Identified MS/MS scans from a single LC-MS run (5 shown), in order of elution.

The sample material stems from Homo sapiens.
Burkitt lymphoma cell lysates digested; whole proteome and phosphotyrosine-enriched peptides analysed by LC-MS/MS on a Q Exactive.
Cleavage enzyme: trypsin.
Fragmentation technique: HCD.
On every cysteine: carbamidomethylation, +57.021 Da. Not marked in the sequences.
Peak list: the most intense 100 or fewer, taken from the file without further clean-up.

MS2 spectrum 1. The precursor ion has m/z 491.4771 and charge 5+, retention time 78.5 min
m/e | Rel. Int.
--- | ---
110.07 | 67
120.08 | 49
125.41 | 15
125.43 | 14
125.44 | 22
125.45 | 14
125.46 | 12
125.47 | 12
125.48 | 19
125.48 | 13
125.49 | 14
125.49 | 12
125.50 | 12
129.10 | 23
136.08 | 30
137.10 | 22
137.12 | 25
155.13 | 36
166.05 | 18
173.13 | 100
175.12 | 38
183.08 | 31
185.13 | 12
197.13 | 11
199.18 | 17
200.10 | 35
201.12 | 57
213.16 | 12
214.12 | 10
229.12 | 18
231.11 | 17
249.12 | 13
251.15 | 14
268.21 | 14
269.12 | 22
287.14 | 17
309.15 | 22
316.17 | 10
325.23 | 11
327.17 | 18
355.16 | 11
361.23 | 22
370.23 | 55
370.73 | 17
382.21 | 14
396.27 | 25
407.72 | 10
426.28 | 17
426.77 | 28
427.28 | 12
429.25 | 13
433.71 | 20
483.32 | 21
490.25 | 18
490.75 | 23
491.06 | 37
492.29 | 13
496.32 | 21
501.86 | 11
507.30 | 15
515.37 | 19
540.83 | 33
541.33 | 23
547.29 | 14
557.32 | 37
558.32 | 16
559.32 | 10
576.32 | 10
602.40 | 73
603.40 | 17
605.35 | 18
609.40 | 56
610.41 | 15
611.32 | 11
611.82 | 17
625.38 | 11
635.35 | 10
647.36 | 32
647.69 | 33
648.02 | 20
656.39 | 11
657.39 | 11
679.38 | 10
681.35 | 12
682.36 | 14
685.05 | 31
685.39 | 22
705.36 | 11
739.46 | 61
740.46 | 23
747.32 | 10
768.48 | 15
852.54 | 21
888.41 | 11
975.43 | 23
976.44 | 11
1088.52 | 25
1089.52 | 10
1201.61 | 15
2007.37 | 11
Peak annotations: 175.12 y1; 515.37 y4; 602.40 y5; 739.46 y6; 370.23 y6++; 852.54 y7; 426.77 y7++; 483.32 y8++; 540.83 y9++; 647.36 y17+++; 685.05 y18+++; 200.10 b2; 287.14 b3; 361.23 y6-H2O++; 183.08 b2-NH3; 269.12 b3-H2O; 382.21 b4-H2O; 110.07 immonium H; 370.73 y6++ iso1; 427.28 y7++ iso1; 541.33 y9++ iso1; 603.40 y5 iso1; 647.69 y17+++ iso1; 648.02 y17+++ iso2; 685.39 y18+++ iso1; 740.46 y6 iso1
Call: AQSLLSTDREASIDILHSIVKR as its M+1 isotope, probability 0.90
Mods: none
Organism: Homo sapiens
Observed mass: 2452.349 Da (M+1 peak)

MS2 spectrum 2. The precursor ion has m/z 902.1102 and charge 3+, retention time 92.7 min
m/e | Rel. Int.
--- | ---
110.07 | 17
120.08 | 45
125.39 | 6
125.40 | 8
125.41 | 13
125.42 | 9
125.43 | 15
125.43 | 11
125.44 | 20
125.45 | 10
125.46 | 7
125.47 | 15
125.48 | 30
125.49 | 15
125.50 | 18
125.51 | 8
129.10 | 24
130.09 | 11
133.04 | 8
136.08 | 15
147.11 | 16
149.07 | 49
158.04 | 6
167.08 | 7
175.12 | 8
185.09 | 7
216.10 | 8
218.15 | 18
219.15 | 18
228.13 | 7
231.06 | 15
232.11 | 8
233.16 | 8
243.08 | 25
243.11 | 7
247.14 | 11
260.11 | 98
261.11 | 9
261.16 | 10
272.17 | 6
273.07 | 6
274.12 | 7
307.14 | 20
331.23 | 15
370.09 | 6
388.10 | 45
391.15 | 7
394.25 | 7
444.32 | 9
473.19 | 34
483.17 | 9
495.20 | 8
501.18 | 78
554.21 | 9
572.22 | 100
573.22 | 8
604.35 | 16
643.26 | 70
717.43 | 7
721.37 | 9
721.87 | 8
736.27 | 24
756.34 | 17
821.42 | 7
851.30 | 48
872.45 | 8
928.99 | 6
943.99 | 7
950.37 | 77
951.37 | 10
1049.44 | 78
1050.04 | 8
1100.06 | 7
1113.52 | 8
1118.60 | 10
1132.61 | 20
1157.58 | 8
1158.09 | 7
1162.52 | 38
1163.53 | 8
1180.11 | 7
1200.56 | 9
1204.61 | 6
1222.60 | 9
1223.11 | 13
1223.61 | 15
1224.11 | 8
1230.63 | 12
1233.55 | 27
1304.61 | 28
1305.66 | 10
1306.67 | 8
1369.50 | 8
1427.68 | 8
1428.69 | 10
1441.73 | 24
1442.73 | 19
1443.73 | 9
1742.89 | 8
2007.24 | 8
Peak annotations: 147.11 y1; 218.15 y2; 331.23 y3; 444.32 y4; 604.35 y5; 717.43 y6; 1118.60 y9; 1441.73 y12; 721.37 y12++; 821.42 y14++; 1742.89 y15; 1100.06 y19++; 1222.60 y21++; 260.11 b2; 391.15 b3; 129.10 y1-H2O; 130.09 y1-NH3; 243.08 b2-NH3; 232.11 a2; 110.07 immonium H; 133.04 immonium C(cam); 261.11 b2 iso1; 721.87 y12++ iso1; 1223.11 y21++ iso1; 1223.61 y21++ iso2; 1224.11 y21++ iso3; 1442.73 y12 iso1; 1443.73 y12 iso2
Call: MQMNTNQLTSIHADLCQLCLLAK as its M+1 isotope, probability 0.90
Mods: only the fixed ones
Organism: Homo sapiens
Observed mass: 2703.309 Da (M+1 peak)

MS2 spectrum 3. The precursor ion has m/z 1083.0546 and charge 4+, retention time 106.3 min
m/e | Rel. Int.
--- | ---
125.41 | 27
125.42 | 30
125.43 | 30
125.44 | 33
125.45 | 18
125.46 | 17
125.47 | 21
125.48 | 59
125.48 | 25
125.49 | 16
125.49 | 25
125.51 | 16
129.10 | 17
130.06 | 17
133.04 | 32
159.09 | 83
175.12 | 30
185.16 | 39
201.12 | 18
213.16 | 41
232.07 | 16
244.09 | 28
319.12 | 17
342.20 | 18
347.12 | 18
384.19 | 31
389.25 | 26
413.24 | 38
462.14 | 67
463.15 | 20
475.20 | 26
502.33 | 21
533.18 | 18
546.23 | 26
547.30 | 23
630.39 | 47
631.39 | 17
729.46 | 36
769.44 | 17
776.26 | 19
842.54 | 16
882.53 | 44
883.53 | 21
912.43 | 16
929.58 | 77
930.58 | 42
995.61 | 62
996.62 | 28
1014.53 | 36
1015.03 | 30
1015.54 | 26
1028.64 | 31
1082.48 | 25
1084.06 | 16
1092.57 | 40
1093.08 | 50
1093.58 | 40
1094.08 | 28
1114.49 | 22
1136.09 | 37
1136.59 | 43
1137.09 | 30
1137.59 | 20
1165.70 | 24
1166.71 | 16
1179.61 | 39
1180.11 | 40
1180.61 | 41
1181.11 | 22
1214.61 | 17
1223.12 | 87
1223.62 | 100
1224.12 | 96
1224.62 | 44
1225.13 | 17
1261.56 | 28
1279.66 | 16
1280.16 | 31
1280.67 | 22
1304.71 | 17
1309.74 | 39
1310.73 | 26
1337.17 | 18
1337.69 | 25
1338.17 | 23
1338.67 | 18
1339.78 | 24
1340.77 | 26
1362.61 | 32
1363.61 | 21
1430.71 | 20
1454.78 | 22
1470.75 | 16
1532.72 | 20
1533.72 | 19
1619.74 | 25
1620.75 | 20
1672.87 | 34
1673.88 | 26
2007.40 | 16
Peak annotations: 175.12 y1; 389.25 y3; 502.33 y4; 630.39 y5; 729.46 y6; 842.54 y7; 929.58 y8; 1028.64 y9; 1165.70 y10; 1672.87 y15; 1014.53 y18++; 1092.57 y20++; 1136.09 y21++; 1179.61 y22++; 1223.12 y23++; 1279.66 y24++; 1337.17 y25++; 213.16 b2; 342.20 b3; 413.24 b4; 769.44 b7; 882.53 b8; 995.61 b9; 1309.74 b12; 1214.61 y23-NH3++; 185.16 a2; 201.12 int(IS); 232.07 int(AC); 244.09 int(NE); 319.12 int(SSSG); 347.12 int(CW); 462.14 int(CWD); 533.18 int(ACWD); 133.04 immonium C(cam); 159.09 immonium W; 463.15 int(CWD) iso1; 631.39 y5 iso1; 883.53 b8 iso1; 930.58 y8 iso1; 996.62 b9 iso1; 1015.03 y18++ iso1; 1015.54 y18++ iso2; 1093.08 y20++ iso1; 1093.58 y20++ iso2; 1094.08 y20++ iso3; 1136.59 y21++ iso1; 1137.09 y21++ iso2; 1137.59 y21++ iso3; 1166.71 y10 iso1; 1180.11 y22++ iso1; 1180.61 y22++ iso2; 1181.11 y22++ iso3; 1223.62 y23++ iso1; 1224.12 y23++ iso2; 1224.62 y23++ iso3; 1280.16 y24++ iso1; 1280.67 y24++ iso2; 1310.73 b12 iso1; 1673.88 y15 iso1
Call: VLEALKDLINEACWDISSSGVNLQSMDSSHVSLVQLTLR as its M+1 isotope, probability 0.90
Mods: only the fixed ones
Organism: Homo sapiens
Observed mass: 4328.189 Da (M+1 peak)

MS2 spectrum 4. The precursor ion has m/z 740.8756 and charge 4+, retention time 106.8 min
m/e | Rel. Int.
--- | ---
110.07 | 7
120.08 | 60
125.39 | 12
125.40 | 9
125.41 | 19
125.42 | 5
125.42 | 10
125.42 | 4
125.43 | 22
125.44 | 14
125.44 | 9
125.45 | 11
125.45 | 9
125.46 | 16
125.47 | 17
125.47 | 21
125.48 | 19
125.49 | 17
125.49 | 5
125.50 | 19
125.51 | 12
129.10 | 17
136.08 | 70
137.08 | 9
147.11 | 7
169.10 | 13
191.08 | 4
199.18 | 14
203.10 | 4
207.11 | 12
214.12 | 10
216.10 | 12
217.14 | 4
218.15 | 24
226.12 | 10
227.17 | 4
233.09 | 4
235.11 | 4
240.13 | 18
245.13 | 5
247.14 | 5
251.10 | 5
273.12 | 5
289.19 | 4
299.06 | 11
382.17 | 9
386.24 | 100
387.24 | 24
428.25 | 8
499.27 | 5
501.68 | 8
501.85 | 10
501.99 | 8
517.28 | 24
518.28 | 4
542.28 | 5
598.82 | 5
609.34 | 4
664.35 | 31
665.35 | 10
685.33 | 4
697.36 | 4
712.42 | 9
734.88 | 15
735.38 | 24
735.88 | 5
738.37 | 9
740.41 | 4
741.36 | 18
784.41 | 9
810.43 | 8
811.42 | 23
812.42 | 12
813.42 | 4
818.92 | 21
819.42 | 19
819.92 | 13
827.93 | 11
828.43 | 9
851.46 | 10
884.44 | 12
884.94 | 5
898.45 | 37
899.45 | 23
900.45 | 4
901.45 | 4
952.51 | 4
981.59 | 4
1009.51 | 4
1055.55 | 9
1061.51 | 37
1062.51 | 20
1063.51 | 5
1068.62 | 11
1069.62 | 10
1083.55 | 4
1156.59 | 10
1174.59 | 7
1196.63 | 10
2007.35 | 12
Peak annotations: 147.11 y1; 218.15 y2; 289.19 y3; 386.24 y4; 517.28 y5; 664.35 y6; 811.42 y7; 898.45 y8; 1061.51 y9; 1174.59 y10; 609.34 b5; 738.37 b6; 851.46 b7; 952.51 b8; 1083.55 b9; 542.28 b9++; 1196.63 b10; 598.82 b10++; 734.88 b13++; 784.41 b14++; 827.93 b15++; 129.10 y1-H2O; 697.36 b12-H2O++; 818.92 b15-H2O++; 884.44 b16-H2O++; 203.10 a2; 1055.55 a9; 169.10 int(PA); 207.11 int(SF-CO); 216.10 int(SQ); 217.14 int(ML-CO); 233.09 int(TM); 235.11 int(SF); 240.13 int(PAA); 245.13 int(ML); 251.10 int(YS); 273.12 int(SQG); 382.17 int(SFF); 110.07 immonium H; 120.08 immonium F; 136.08 immonium Y; 137.08 immonium Y iso1; 387.24 y4 iso1; 518.28 y5 iso1; 665.35 y6 iso1; 735.38 b13++ iso1; 735.88 b13++ iso2; 812.42 y7 iso1; 813.42 y7 iso2; 819.42 b15-H2O++ iso1; 819.92 b15-H2O++ iso2; 828.43 b15++ iso1; 884.94 b16-H2O++ iso1; 899.45 y8 iso1; 900.45 y8 iso2; 901.45 y8 iso3; 1062.51 y9 iso1; 1063.51 y9 iso2
Call: TEHKLEITMLSQGVSMLYSFFMPAAK as its M+1 isotope, probability 0.90
Mods: none
Organism: Homo sapiens
Observed mass: 2959.473 Da (M+1 peak)

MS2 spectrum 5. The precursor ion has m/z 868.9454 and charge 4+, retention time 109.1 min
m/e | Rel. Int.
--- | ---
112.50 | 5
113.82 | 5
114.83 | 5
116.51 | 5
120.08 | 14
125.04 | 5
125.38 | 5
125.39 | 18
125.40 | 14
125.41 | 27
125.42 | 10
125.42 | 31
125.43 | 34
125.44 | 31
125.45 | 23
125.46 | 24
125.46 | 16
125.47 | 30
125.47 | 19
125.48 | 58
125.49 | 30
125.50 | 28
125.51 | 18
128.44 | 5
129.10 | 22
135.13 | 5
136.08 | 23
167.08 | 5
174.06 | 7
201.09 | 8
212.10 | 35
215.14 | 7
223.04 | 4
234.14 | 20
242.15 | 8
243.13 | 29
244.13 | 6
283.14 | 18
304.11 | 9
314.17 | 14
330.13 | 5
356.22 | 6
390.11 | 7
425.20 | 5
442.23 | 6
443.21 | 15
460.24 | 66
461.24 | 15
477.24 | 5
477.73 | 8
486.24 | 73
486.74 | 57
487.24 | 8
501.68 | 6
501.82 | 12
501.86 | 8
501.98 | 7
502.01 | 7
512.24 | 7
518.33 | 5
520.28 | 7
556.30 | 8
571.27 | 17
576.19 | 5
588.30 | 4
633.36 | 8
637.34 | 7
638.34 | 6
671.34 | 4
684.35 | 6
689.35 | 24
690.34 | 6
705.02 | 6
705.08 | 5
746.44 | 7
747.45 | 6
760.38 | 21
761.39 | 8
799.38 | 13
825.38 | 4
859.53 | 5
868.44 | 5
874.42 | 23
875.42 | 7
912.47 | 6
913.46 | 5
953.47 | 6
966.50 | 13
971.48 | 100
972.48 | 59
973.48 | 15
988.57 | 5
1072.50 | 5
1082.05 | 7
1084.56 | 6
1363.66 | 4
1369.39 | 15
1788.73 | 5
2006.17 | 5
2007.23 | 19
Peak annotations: 234.14 y2; 460.24 y4; 588.30 y5; 689.35 y6; 760.38 y7; 874.42 y8; 971.48 y9; 486.24 y9++; 1084.56 y10; 243.13 b2; 314.17 b3; 443.21 b4; 556.30 b5; 684.35 b6; 799.38 b7; 912.47 b8; 1072.50 b9; 129.10 y1-H2O; 442.23 y4-H2O; 571.27 y5-NH3; 671.34 y6-H2O; 953.47 y9-H2O; 477.24 y9-H2O++; 477.73 y9-NH3++; 425.20 b4-H2O; 215.14 a2; 283.14 int(PNA); 330.13 int(EAE); 356.22 int(LEL); 390.11 int(CND); 512.24 int(PNATQ); 518.33 int(KYLI); 520.28 int(LDKY); 136.08 immonium Y; 461.24 y4 iso1; 486.74 y9++ iso1; 487.24 y9++ iso2; 761.39 y7 iso1; 875.42 y8 iso1; 972.48 y9 iso1; 973.48 y9 iso2
Call: IEAELQDICNDVLELLDKYLIPNATQPESK as its M+1 isotope, probability 0.90
Mods: only the fixed ones
Organism: Homo sapiens
Observed mass: 3471.752 Da (M+1 peak)